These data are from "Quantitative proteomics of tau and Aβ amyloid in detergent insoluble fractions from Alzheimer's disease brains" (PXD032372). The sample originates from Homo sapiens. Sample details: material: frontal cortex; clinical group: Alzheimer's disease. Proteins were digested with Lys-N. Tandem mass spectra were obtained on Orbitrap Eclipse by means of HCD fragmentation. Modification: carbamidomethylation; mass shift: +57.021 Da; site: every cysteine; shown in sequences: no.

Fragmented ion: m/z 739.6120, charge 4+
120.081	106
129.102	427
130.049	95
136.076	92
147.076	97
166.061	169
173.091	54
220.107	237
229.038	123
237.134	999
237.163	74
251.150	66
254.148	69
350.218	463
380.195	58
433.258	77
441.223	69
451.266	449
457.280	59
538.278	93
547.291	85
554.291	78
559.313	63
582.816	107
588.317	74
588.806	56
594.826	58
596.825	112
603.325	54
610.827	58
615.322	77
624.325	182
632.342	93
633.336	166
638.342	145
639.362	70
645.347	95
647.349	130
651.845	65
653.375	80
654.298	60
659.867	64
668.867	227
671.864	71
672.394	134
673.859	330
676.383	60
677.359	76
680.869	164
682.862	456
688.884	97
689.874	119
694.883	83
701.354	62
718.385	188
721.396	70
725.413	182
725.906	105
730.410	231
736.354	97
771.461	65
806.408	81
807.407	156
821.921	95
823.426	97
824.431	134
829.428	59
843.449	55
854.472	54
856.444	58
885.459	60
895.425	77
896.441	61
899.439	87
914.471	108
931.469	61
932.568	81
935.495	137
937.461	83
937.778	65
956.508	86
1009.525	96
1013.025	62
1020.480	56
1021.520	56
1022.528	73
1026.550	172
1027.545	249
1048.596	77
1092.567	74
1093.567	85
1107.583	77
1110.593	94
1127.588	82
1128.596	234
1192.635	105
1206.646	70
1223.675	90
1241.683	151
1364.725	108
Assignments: {"147.076": "y1 +Q", "654.298": "b5", "441.223": "b7^2+ +LN", "1107.583": "b9 +LL", "554.291": "b9^2+", "1364.725": "b11 +EK", "682.862": "b11^2+", "821.921": "b13^2+ +DY", "130.049": "y1-NH3", "673.859": "b11-H2O^2+", "1022.528": "b17-NH3^2+", "120.081": "imm(F)", "136.076": "imm(Y)"}
Possible sequences:
1. KVCEHLNLLEKDYFGLTYRDAENQ (confidence 90%)
Chemical formula: C130H199N35O42S; Matched intensity: 14%; Backbone bonds with an ion: 6 of 23; Residues whose order the peaks leave open: K1-H5, L6-N7, E10-K11, D12-Y13, F14-N23